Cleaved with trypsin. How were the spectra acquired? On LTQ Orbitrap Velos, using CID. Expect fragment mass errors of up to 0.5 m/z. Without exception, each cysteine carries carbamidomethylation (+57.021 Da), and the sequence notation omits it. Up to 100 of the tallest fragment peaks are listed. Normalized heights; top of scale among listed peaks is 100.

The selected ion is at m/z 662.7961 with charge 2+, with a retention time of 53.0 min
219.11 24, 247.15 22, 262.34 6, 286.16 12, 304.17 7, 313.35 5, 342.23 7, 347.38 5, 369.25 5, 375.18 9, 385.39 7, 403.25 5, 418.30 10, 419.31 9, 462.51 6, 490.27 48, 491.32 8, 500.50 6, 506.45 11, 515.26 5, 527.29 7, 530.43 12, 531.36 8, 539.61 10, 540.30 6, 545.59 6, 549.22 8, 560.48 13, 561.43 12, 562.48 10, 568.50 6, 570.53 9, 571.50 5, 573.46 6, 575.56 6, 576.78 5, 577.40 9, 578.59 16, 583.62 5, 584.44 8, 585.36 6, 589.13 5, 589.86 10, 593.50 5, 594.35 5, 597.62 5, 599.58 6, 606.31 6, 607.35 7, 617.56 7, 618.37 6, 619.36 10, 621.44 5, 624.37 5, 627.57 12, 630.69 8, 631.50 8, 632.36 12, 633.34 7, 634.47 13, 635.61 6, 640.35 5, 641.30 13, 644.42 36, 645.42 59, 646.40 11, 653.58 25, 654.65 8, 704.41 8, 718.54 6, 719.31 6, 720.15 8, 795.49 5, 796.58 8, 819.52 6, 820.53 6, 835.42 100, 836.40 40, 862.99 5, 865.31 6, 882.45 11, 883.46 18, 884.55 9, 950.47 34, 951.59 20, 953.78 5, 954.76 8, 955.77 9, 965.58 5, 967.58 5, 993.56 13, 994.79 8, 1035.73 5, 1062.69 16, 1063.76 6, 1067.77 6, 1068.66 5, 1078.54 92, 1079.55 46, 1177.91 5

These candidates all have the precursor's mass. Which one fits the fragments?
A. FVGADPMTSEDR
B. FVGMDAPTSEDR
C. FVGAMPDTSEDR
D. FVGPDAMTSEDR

Choose A, FVGADPMTSEDR.

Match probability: 99%
Peak identities: [(219.11, "a2"), (247.15, "b2"), (286.16, "b3-H2O"), (304.17, "b3"), (375.18, "b4"), (418.30, "y7++"), (490.27, "b5"), (491.32, "b5 iso1"), (607.35, "y5"), (819.52, "b8"), (835.42, "y7"), (836.40, "y7 iso1"), (950.47, "y8"), (951.59, "y8 iso1"), (1078.54, "y10"), (1079.55, "y10 iso1")]